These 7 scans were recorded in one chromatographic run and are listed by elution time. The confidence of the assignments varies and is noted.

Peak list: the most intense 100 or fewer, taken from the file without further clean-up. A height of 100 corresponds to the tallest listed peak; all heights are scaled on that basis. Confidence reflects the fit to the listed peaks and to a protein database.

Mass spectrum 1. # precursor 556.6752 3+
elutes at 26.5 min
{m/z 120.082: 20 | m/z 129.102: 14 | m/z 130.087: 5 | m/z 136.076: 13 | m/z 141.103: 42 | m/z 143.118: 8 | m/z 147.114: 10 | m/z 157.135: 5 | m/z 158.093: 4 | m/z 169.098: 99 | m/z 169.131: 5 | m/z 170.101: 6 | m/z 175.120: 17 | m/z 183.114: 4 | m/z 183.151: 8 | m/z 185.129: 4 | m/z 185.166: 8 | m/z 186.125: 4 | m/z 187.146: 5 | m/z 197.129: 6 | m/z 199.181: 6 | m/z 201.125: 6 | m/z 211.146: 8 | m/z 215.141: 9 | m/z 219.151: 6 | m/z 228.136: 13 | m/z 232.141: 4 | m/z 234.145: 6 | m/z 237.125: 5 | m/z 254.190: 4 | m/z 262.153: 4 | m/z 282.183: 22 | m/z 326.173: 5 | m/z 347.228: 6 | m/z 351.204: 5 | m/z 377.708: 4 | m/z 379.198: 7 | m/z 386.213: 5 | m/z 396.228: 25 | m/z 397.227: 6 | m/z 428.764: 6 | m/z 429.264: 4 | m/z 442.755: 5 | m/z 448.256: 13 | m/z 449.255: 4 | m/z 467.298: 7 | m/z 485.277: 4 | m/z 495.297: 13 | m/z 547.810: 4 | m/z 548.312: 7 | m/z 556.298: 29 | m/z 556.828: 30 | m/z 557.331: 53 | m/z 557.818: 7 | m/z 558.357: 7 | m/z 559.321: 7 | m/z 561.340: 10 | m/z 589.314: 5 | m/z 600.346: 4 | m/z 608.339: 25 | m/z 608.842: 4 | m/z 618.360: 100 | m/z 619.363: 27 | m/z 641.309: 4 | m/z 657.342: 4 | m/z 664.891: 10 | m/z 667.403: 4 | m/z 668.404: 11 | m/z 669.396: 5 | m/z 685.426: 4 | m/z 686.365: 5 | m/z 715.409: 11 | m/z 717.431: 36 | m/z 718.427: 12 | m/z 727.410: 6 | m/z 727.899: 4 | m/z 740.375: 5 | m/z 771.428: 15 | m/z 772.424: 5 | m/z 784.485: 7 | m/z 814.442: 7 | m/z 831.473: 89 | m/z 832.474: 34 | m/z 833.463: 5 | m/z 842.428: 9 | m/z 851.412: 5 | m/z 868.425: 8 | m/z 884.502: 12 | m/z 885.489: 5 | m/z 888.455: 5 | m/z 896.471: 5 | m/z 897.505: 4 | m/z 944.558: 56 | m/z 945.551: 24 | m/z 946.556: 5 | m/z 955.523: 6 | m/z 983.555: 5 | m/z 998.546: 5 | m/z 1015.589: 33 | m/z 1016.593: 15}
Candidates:
1. K[Methyl]KELEEIVQPIISK: very weak
2. KK[Methyl]ELEEIVQPIISK: very weak
Neutral mass: 1667.004 Da
Ions assigned for the leading candidate:
- y1, 147.114
- y2, 234.145
- y3, 347.228
- y6, 685.426
- y7, 784.485
- b6, 771.428
- b6²⁺, 386.213
- b7, 884.502
- b7²⁺, 442.755
- y1-H2O, 129.102
- y1-NH3, 130.087
- y6-H2O, 667.403
- y6-NH3, 668.404
- b2-NH3, 254.190
- b6-NH3²⁺, 377.708
- b9-NH3²⁺, 547.810

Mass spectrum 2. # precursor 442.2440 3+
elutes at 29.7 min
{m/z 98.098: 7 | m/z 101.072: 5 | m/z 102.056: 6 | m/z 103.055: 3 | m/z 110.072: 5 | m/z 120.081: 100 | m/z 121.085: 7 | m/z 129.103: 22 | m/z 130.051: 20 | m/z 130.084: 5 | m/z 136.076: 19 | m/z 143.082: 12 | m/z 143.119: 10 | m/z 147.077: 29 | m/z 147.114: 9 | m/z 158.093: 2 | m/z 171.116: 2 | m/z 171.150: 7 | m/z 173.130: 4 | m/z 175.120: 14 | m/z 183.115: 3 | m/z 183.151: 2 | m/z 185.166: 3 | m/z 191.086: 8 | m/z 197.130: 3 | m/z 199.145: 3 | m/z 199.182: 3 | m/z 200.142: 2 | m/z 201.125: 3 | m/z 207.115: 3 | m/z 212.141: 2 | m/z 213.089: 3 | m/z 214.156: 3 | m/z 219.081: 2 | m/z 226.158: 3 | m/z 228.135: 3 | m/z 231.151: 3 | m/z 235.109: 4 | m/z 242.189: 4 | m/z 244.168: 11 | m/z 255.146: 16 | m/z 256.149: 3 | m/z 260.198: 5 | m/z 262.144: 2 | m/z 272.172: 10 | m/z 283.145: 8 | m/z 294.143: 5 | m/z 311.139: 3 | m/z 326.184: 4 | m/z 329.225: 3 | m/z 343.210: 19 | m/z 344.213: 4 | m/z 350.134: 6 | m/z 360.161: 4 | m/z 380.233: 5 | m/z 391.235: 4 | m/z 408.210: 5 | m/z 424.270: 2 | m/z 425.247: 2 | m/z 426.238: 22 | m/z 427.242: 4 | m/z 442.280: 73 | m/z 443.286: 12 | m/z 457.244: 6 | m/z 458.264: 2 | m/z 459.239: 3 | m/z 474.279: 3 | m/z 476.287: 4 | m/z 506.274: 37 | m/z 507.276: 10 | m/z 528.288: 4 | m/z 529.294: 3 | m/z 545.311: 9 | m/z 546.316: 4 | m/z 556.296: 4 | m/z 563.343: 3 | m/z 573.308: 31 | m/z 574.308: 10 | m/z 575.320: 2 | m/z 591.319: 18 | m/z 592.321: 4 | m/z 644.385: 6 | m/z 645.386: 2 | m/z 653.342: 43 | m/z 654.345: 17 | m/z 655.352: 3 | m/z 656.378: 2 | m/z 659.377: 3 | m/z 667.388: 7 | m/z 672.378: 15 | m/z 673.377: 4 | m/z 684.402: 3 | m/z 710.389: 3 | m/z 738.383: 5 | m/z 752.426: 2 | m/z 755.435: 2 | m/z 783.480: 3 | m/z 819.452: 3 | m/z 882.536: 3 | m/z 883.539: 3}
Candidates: not identified
Neutral mass: 1323.710 Da

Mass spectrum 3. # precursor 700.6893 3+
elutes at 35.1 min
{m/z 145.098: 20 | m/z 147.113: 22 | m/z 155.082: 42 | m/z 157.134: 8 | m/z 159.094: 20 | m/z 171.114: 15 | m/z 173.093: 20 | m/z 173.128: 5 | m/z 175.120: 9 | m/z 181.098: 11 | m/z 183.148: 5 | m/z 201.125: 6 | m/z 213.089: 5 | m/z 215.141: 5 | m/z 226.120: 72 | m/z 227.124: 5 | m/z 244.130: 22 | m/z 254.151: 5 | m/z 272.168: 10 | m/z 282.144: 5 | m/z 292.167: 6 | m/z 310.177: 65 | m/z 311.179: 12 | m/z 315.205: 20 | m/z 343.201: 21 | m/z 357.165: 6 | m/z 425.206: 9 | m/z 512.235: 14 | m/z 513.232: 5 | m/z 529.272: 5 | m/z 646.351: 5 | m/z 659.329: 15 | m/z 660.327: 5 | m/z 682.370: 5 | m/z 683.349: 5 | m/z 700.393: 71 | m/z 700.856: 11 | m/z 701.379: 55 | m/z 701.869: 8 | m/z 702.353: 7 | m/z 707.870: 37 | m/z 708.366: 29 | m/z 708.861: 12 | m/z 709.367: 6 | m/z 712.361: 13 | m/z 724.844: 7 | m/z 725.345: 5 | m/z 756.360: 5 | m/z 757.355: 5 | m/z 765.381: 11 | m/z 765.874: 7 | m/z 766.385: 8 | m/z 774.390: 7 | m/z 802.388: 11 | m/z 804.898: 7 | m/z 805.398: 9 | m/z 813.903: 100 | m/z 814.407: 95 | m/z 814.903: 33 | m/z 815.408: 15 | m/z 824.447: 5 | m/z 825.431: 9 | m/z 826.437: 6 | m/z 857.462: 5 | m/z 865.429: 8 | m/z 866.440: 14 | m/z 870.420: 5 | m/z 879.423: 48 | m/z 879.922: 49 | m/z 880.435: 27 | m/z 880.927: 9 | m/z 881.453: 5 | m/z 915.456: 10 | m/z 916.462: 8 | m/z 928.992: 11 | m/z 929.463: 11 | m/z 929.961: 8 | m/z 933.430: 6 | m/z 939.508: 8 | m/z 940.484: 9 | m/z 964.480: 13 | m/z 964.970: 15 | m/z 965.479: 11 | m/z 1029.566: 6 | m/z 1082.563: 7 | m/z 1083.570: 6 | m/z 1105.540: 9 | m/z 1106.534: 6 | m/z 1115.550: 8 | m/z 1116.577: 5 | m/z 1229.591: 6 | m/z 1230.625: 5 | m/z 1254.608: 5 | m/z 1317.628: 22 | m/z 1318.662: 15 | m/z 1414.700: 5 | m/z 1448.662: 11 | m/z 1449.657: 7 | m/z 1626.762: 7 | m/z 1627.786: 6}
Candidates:
1. ATAVMPDGQFK[Methyl]DISLSDYK: moderate
2. ATAVMPDGQFKD[Methyl]ISLSDYK: very weak
Neutral mass: 2099.046 Da
Ions assigned for the leading candidate:
- y1, 147.113
- y2, 310.177
- y3, 425.206
- y4, 512.235
- y6, 712.361
- y7, 825.431
- y8, 940.484
- y9, 1082.563
- y12, 1414.700
- y12²⁺, 707.870
- y13²⁺, 765.381
- y14²⁺, 813.903
- y15²⁺, 879.423
- y17²⁺, 964.480
- b2, 173.093
- b3, 244.130
- b4, 343.201
- y2-H2O, 292.167
- y13-H2O²⁺, 756.360
- y14-H2O²⁺, 804.898
- y14-NH3²⁺, 805.398
- y15-H2O²⁺, 870.420
- b2-H2O, 155.082
- b3-H2O, 226.120
- a2, 145.098
- a4, 315.205
- internal AV, 171.114
- internal IS-CO, 173.128
- internal IS, 201.125
- internal PD, 213.089
- b3-H2O 13C, 227.124
- y2 13C, 311.179
- y12²⁺ 13C, 708.366
- y12²⁺ 13C2, 708.861
- y12²⁺ 13C3, 709.367
- y14²⁺ 13C, 814.407
- y14²⁺ 13C2, 814.903
- y14²⁺ 13C3, 815.408
- y7 13C, 826.437
- y15²⁺ 13C, 879.922
- y9 13C, 1083.570

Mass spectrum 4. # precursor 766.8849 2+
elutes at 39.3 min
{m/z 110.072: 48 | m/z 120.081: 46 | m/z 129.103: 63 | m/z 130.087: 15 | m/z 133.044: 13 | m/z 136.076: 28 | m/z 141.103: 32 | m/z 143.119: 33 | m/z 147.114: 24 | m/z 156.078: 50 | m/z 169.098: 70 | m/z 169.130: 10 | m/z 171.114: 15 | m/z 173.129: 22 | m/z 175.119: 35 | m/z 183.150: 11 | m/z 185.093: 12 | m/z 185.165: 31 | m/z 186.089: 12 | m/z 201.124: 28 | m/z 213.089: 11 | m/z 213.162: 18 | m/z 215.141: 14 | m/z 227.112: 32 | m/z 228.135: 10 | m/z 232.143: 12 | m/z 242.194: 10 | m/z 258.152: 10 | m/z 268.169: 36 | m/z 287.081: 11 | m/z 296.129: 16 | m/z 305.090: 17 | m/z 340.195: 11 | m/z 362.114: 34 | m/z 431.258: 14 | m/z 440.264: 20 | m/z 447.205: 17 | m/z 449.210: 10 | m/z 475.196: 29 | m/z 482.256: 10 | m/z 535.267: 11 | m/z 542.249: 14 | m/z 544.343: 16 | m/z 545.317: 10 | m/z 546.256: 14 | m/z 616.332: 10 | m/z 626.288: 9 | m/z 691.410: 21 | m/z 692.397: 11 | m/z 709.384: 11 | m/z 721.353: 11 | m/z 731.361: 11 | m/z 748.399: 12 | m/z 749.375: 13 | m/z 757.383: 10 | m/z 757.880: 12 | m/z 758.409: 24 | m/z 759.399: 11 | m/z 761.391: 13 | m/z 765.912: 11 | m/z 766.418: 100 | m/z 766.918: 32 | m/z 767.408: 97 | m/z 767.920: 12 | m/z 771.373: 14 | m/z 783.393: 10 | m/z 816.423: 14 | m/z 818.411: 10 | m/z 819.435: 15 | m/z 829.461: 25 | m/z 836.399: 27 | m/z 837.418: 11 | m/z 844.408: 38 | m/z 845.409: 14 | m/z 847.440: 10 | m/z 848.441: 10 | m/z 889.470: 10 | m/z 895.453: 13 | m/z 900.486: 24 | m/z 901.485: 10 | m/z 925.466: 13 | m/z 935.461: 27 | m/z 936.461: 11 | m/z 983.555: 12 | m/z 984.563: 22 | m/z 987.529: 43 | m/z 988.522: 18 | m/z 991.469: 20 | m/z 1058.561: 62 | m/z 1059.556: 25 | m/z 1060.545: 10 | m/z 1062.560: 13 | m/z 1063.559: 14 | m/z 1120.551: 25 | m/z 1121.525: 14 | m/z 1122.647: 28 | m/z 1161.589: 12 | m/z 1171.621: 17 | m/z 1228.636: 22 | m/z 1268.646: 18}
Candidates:
1. [Carbamidomethyl]-C[Carbamidomethyl]SGIASAAAAAVEAAR: moderate
Neutral mass: 1531.755 Da
Ions assigned:
- y1, 175.119
- y6, 616.332
- y8, 758.409
- y9, 829.461
- y10, 900.486
- y11, 987.529
- y12, 1058.561
- y13, 1171.621
- b2, 305.090
- b3, 362.114
- b4, 475.196
- b2-H2O, 287.081
- prec-H2O²⁺, 757.880
- immonium C(cam), 133.044
- y10 13C, 901.485
- y12 13C, 1059.556

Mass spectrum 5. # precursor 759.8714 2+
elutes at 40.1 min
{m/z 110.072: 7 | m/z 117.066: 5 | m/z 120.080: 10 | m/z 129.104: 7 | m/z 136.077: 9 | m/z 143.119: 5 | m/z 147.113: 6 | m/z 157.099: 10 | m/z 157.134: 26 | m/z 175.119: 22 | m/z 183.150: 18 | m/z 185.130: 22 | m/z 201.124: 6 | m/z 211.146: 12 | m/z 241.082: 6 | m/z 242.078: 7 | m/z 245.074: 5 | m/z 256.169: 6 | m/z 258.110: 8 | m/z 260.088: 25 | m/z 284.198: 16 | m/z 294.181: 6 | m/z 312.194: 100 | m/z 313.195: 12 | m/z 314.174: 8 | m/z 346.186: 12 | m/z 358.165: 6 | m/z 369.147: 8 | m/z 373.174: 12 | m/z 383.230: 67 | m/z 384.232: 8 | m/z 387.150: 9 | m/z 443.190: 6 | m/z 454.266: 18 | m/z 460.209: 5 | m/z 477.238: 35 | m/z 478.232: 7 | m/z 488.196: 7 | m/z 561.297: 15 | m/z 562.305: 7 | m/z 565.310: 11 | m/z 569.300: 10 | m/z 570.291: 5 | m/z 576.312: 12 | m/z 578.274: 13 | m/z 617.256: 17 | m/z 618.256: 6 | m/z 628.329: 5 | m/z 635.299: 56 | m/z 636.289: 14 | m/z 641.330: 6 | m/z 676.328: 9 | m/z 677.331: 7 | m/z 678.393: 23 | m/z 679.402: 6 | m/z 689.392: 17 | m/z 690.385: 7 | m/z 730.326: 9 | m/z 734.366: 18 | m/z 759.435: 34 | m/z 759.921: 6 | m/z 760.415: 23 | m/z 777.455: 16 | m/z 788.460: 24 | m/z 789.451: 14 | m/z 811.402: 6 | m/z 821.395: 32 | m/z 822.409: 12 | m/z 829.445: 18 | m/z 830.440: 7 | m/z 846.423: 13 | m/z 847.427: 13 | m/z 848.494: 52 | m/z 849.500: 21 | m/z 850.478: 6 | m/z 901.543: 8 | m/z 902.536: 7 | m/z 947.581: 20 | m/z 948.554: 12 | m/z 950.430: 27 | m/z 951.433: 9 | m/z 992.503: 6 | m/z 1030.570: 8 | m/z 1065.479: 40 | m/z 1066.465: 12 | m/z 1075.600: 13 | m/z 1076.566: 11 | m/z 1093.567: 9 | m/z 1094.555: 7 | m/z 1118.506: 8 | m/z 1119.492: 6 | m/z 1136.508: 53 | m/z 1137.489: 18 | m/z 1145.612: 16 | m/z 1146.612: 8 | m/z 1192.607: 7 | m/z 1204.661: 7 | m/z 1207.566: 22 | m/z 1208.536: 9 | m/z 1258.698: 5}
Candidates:
1. [Formyl]-GILAADESVGTMGNR: strong
PTMs: formylation on the N-terminus
Calculated monoisotopic mass: 1517.7144 Da
Neutral mass: 1517.728 Da
Ions assigned:
- y1, 175.119
- y3, 346.186
- y5, 578.274
- y6, 635.299
- y7, 734.366
- y8, 821.395
- y9, 950.430
- y10, 1065.479
- y11, 1136.508
- y12, 1207.566
- b3, 312.194
- b4, 383.230
- b5, 454.266
- b6, 569.300
- y11-H2O, 1118.506
- y11-NH3, 1119.492
- b3-H2O, 294.181
- a3, 284.198
- internal LAA, 256.169
- internal AAD, 258.110
- internal ESVG, 373.174
- internal AADE, 387.150
- b3 13C, 313.195
- b4 13C, 384.232
- y9 13C, 951.433

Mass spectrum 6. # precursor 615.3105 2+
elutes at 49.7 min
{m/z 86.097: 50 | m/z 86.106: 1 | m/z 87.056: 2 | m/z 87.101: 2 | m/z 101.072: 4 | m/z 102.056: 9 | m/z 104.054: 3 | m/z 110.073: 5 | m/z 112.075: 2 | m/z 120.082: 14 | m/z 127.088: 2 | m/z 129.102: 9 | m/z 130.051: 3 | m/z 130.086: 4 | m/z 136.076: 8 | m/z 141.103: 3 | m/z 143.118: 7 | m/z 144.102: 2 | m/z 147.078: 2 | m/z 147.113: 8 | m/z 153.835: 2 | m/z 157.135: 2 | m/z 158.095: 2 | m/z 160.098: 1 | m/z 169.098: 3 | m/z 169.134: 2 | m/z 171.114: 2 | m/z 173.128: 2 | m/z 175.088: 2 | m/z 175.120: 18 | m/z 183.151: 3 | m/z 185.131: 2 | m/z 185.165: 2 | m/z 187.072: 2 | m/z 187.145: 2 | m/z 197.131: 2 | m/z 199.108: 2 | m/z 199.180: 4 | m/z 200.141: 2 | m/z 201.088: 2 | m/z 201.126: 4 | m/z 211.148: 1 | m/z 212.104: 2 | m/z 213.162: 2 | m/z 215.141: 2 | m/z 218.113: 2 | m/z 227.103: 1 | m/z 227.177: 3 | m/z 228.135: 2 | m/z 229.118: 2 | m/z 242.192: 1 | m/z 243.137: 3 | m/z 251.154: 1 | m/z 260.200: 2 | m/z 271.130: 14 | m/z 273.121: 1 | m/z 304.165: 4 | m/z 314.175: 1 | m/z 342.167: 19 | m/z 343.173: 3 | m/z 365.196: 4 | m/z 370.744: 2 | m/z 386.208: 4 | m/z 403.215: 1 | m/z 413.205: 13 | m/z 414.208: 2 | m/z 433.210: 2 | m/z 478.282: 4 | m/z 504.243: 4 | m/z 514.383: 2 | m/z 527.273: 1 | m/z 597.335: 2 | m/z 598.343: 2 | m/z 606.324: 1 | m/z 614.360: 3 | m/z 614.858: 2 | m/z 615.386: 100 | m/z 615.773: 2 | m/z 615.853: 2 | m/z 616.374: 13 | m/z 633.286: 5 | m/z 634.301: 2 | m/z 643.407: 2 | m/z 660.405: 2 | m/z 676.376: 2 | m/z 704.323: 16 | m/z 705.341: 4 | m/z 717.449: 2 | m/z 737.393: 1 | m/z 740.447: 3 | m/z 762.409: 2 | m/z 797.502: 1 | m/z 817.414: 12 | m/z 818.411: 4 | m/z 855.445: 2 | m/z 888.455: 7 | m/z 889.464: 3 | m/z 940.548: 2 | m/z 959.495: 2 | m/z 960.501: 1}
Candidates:
1. [Formyl]-LEAAIAEAEER: strong
PTMs: formylation on the N-terminus
Calculated monoisotopic mass: 1228.5935 Da
Neutral mass: 1228.606 Da
Ions assigned:
- y1, 175.120
- y2, 304.165
- y3, 433.210
- y4, 504.243
- y5, 633.286
- y6, 704.323
- y7, 817.414
- y8, 888.455
- y9, 959.495
- b2, 271.130
- b3, 342.167
- b4, 413.205
- b6, 597.335
- y1-NH3, 158.095
- a2, 243.137
- a3, 314.175
- internal AI-CO, 157.135
- internal AI, 185.131
- internal EA, 201.088
- immonium L/I, 86.097
- immonium E, 102.056
- immonium L/I 13C, 87.101
- b3 13C, 343.173
- b4 13C, 414.208
- y7 13C, 818.411
- y8 13C, 889.464
- y9 13C, 960.501

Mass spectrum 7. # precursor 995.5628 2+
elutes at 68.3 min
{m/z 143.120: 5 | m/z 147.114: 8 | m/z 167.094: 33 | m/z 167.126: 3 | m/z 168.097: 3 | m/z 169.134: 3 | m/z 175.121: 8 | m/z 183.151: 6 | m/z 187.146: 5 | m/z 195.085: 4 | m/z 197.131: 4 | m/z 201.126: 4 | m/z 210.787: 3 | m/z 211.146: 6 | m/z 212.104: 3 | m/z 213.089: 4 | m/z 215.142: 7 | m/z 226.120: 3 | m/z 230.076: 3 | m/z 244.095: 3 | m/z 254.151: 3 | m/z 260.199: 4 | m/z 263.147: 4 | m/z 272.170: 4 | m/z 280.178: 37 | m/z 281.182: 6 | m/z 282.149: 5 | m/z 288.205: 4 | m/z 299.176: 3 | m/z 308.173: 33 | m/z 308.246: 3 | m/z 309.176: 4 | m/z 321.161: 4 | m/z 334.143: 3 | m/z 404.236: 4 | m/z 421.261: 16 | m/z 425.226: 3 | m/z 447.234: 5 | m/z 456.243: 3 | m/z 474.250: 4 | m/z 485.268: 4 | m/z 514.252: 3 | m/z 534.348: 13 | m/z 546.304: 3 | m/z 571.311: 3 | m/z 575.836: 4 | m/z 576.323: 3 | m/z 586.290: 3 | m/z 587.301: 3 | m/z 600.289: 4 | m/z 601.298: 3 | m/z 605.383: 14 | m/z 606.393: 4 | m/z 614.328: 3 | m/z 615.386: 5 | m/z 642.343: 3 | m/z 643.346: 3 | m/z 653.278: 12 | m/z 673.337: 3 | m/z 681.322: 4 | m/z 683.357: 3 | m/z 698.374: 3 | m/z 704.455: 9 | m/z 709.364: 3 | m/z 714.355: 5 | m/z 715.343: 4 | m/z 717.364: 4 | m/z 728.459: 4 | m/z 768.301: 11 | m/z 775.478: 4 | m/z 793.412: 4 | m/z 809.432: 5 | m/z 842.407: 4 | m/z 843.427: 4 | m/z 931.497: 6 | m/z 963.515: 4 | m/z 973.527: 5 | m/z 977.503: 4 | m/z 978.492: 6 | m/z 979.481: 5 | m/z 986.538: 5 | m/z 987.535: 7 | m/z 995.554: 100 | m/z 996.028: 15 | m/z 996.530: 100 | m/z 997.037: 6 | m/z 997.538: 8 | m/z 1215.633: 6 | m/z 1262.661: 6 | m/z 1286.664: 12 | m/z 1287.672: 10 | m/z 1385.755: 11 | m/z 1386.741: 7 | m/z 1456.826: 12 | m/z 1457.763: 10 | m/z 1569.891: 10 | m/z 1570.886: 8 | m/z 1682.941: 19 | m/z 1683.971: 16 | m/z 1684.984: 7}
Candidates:
1. [Carbamidomethyl]-HILLAVANDEELNQLLK: weak
2. H[Carbamidomethyl]ILLAVANDEELNQLLK: very weak
Neutral mass: 1989.111 Da
Ions assigned for the leading candidate:
- y1, 147.114
- y2, 260.199
- y5, 615.386
- y6, 728.459
- y8, 986.538
- y10, 1215.633
- y11, 1286.664
- y12, 1385.755
- y15, 1682.941
- b1, 195.085
- b2, 308.173
- b3, 421.261
- b4, 534.348
- b5, 605.383
- b6, 704.455
- b7, 775.478
- b11, 1262.661
- b14²⁺, 809.432
- y8-NH3²⁺, 485.268
- b9-NH3, 987.535
- a1, 167.094
- a2, 280.178
- prec²⁺, 995.554
- a1 13C, 168.097
- a2 13C, 281.182
- b2 13C, 309.176
- y11 13C, 1287.672

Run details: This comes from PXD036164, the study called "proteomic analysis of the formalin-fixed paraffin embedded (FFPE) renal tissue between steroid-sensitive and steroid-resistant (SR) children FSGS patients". Species of origin: Homo sapiens. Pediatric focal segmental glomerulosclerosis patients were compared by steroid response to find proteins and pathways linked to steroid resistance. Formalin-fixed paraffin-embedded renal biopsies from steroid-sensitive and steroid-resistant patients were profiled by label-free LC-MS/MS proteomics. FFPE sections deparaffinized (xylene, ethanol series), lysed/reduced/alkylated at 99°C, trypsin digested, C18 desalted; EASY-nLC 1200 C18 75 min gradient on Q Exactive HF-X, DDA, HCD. Experimental condition: material: kidney biopsy, formalin-fixed paraffin-embedded; clinical group: focal segmental glomerulosclerosis (children). Peptides were generated by digestion with trypsin. Fragmentation technique: HCD.